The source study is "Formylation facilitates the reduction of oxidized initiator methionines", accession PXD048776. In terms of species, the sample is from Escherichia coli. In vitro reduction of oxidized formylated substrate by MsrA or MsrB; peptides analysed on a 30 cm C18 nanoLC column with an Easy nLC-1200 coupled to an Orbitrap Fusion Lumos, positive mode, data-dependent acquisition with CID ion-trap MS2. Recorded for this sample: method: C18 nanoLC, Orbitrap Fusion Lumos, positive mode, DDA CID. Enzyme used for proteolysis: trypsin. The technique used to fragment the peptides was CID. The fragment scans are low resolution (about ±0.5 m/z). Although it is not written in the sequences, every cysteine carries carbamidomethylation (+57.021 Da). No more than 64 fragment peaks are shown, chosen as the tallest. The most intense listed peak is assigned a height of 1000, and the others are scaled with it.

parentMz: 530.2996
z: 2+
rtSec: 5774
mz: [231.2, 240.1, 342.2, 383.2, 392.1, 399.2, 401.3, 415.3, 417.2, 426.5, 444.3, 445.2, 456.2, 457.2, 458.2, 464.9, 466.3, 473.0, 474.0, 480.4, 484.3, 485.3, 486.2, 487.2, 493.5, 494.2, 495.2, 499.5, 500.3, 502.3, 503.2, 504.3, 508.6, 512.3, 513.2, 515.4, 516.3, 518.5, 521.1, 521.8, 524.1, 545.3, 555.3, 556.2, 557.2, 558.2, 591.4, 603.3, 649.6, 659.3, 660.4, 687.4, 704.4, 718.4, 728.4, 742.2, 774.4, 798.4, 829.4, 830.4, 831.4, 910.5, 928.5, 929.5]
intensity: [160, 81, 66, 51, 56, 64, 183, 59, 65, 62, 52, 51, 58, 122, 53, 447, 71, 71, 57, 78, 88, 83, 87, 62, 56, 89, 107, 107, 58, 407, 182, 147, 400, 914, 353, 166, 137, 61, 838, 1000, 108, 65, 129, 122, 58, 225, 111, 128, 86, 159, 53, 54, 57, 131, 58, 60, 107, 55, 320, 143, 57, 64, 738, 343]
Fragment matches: 231.2 -> y(2), 401.3 -> y(4), 502.3 -> y(5), 603.3 -> y(6), 718.4 -> y(7), 342.2 -> b(3), 457.2 -> b(4), 558.2 -> b(5), 659.3 -> b(6), 829.4 -> b(8), 928.5 -> b(9), 383.2 -> y(4)-H2O, 484.3 -> y(5)-H2O, 910.5 -> b(9)-H2O, 521.1 -> parent-H2O(2+), 503.2 -> y(5) 13C, 660.4 -> b(6) 13C, 830.4 -> b(8) 13C, 929.5 -> b(9) 13C
Likeliest peptide: LDIDTTGLVL [secure, 99%]
Theoretical neutral mass: 1058.5859 Da | Mass error: -1.2 ppm | Share of listed intensity explained: 41% | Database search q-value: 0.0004 | Taxon: Escherichia coli | Termini: one end was not made by the enzyme | Order not fixed by the main ion series: L1-I3, G7-L8